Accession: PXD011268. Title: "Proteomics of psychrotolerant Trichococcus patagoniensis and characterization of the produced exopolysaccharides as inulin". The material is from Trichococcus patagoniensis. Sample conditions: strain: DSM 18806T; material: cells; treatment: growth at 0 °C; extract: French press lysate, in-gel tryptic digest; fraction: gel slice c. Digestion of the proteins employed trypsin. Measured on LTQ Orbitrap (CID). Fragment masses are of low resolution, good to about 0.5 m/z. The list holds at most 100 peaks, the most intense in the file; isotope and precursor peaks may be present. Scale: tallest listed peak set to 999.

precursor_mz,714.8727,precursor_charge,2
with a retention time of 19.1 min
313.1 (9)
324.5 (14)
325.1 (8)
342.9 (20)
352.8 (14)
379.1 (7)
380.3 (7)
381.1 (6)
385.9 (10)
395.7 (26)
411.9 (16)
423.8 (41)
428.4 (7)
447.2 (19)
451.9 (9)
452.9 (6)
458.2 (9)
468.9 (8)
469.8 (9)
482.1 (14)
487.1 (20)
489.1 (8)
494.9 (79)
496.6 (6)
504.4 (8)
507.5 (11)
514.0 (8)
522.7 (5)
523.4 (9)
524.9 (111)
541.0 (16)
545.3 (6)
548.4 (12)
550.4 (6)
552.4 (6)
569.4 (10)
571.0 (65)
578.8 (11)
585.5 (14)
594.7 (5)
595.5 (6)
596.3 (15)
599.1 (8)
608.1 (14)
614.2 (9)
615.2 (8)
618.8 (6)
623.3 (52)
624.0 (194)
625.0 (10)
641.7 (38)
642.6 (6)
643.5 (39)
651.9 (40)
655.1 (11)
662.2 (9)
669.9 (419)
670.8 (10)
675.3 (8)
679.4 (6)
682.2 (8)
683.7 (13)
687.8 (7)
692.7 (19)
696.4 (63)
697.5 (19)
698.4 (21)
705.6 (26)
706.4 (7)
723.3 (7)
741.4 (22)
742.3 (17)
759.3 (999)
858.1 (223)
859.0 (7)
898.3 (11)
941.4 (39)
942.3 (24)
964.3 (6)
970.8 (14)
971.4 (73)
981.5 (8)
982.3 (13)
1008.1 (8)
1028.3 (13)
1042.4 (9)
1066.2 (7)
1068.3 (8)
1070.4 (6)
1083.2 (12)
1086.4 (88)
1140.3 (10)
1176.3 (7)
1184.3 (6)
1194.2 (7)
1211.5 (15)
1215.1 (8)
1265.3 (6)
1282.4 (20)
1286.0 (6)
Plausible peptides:
1. AAAES[Formyl]IVPNTTGAAK 90%
PTMs: formylation on S5
Elemental formula: C60H101N17O23
Theoretical neutral mass: 1427.7256 Da
Share of listed intensity explained: 57%
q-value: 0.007
Protein match: Glyceraldehyde-3-phosphate dehydrogenase (C8U37_105161, A0A2T5IN64)
Position in protein: 201-215
Neutral mass: 1427.731 Da
Order taken from the database: A3-E4, P8-K15
Peak identities: 759.3 is y8 | 669.9 is b7 | 858.1 is y9 | 1086.4 is y11 | 971.4 is y10 | 571.0 is b6 | 651.9 is b7-18 | 643.5 is y13^2 | 705.6 is p-18^2 | 670.8 is b7 M+1 | 859.0 is y9 M+1